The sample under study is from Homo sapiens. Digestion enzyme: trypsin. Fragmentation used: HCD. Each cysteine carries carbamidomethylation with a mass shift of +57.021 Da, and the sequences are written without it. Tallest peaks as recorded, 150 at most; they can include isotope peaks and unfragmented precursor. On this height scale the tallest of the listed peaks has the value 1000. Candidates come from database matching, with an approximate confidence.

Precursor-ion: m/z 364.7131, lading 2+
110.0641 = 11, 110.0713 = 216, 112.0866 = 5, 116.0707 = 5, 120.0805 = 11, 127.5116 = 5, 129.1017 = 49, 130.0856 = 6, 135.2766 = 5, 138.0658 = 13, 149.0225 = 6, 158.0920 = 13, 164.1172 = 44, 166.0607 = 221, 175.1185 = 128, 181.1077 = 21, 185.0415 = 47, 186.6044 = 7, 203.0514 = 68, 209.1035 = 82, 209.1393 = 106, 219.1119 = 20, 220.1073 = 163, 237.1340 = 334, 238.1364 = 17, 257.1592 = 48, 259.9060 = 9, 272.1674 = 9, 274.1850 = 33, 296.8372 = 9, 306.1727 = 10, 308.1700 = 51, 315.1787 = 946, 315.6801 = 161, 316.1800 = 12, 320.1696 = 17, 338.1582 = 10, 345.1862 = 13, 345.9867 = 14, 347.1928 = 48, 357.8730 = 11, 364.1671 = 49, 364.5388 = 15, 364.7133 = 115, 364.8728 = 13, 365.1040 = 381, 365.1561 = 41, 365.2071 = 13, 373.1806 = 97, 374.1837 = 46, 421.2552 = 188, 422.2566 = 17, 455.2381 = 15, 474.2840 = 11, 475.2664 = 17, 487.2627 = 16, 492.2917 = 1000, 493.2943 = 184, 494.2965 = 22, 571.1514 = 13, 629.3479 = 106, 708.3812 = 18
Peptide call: VHAFVR (prob. 99%)
Molecular formula: C34H53N11O7; Mass error: -1.8 ppm; Share of listed intensity explained: 72%; Backbone bonds with an ion: 5 of 5; Source protein: Kinesin-like protein KIF9 (KIF9, Q9HAQ2); Residues: 7-12; Order not shown by the fragments: none
Fragment assignments: y1 = 175.12, y2 = 274.19, y3 = 421.26, y4 = 492.29, y5 = 629.35, y5^2+ = 315.18, b2 = 237.13, b3 = 308.17, b4 = 455.24, y1-NH3 = 158.09, y2-NH3 = 257.16, y4-H2O = 474.28, y4-NH3 = 475.27, a2 = 209.14, parent^2+ = 364.71, int HA-CO = 181.11, int HA = 209.10, int AF = 219.11, immonium H = 110.07, immonium R-NH3 = 112.09, immonium F = 120.08, b2 iso1 = 238.14, y5^2+ iso1 = 315.68, y5^2+ iso2 = 316.18, y3 iso1 = 422.26, y4 iso1 = 493.29, y4 iso2 = 494.30